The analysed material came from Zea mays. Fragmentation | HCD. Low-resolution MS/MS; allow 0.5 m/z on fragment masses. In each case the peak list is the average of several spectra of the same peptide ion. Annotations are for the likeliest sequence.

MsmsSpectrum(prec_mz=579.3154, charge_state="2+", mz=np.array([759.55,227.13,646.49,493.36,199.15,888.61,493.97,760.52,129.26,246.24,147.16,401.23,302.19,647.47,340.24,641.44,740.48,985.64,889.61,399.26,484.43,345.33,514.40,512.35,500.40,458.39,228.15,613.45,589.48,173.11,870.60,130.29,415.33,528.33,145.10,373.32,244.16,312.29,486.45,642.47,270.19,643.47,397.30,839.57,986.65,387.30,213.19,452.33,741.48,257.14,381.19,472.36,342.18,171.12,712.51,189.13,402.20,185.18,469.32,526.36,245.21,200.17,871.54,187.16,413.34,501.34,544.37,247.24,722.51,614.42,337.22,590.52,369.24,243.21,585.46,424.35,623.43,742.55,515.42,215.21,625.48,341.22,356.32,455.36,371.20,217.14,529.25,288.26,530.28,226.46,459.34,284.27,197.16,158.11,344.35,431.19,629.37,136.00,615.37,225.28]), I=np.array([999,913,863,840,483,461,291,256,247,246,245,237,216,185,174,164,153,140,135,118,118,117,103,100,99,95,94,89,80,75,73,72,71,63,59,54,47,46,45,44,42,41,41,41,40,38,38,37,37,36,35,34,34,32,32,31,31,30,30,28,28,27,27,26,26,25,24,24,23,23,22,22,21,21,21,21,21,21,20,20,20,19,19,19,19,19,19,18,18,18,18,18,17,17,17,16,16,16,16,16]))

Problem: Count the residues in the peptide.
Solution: The peptide is 11 residues long.

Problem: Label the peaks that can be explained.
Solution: {"y7": 759.55, "y6": 646.49, "y9++": 493.36, "y8": 888.61, "y7 iso1": 760.52, "y1-H2O": 129.26, "y2": 246.24, "y1": 147.16, "y6 iso1": 647.47, "y9": 985.64, "y8 iso1": 889.61, "b4": 399.26, "y3": 345.33, "b5": 512.35, "y4": 458.39, "y5": 589.48, "b2": 173.11, "y8-H2O": 870.60, "a2": 145.10, "b3": 270.19, "y9 iso1": 986.65, "b4-H2O": 381.19, "y5 iso1": 590.52, "y4 iso1": 459.34}

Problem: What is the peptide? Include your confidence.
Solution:
#1 GDPEIGMLVVK 99%